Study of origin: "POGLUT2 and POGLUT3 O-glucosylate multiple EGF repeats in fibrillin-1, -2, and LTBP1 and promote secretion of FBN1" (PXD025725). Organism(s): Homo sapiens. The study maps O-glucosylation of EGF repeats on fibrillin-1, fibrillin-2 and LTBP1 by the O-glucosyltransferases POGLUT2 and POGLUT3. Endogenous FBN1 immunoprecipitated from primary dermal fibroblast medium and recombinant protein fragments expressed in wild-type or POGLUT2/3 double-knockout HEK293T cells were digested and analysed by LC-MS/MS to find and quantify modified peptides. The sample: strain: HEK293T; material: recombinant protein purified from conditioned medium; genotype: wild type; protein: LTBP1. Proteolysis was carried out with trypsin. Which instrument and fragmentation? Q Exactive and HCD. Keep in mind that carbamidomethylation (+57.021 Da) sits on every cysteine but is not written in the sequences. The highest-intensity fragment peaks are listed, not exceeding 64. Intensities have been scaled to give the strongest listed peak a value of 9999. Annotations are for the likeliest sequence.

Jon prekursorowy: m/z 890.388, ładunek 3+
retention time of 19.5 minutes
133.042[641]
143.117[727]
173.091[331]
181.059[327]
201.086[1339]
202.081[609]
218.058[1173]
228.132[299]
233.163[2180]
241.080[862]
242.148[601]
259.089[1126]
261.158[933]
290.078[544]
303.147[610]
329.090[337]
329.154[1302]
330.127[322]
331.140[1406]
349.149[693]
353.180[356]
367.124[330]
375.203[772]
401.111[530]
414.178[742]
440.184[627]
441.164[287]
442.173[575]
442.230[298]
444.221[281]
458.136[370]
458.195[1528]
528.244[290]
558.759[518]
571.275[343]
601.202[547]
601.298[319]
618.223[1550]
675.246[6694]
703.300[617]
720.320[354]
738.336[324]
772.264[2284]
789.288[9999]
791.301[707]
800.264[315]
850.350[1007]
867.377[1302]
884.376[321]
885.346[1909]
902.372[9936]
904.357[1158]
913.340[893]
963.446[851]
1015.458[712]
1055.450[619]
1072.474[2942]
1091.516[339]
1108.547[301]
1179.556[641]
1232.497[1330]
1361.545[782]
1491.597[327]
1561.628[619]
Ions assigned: 329.154 is y3 +N[Ammonia-loss]GR; 458.195 is y4 +E; 618.223 is y5 +C; 675.246 is y6 +G; 789.288 is y7 +N; 902.372 is y8 +L; 1015.458 is y9 +I; 1072.474 is y10 +G; 1232.497 is y11 +C; 1361.545 is y12 +E; 1561.628 is y14 +AE; 261.158 is b2 +FL; 375.203 is b3 +N; 738.336 is b6 +SFE; 867.377 is b7 +E; 1179.556 is b10 +LQA; 440.184 is y4-H2O; 441.164 is y4-NH3; 601.202 is y5-NH3; 772.264 is y7-NH3; 885.346 is y8-NH3; 1055.450 is y10-NH3; 444.221 is b4-H2O; 720.320 is b6-H2O; 850.350 is b7-NH3; 963.446 is b8-NH3; 233.163 is a2; 884.376 is precursor-H2O^3+; 173.091 is int(AE-CO); 201.086 is int(AE); 202.081 is int(NS); 218.058 is int(CG); 228.132 is int(LN); 241.080 is int(EE-H2O); 242.148 is int(LQ); 259.089 is int(EE); 290.078 is int(EC); 330.127 is int(AEE); 331.140 is int(CGI); 349.149 is int(NSF); 133.042 is immonium C(cam)
Shortlist: {"FLNSFEELQAEECGILNGCEN[Ammonia-loss]GR": "more likely than not"}